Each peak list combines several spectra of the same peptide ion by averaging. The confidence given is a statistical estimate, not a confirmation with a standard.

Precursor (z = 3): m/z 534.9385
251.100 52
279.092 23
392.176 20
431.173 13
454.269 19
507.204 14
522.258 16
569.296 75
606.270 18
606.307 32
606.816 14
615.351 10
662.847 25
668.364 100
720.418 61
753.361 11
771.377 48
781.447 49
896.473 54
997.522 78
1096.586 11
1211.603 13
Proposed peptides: {"DYIDVTDLVDAHVK": "secure, 99%"}
Modified residues: none | Molecular formula: C71H111N17O25 | Calculated mass: 1601.7937 Da | Share of listed intensity explained: 81% | Backbone bonds with an ion: 9 of 13 | Order taken from the database: D1-Y2, A11-K14
Explained peaks:
y4	454.269
y5 +D	569.296
y6 +V	668.364
y7 +L	781.447
y8 +D	896.473
y9 +T	997.522
y10 +V	1096.586
y11 +D	1211.603
y11(2+)	606.307
y12(2+) +I	662.847
b2 +DY	279.092
b3 +I	392.176
b4 +D	507.204
b5 +V	606.270
a2	251.100
int DVTD	431.173
y11(2+) M+1	606.816

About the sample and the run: In terms of species, the sample is from Zea mays. The peptide ions were fragmented by CID.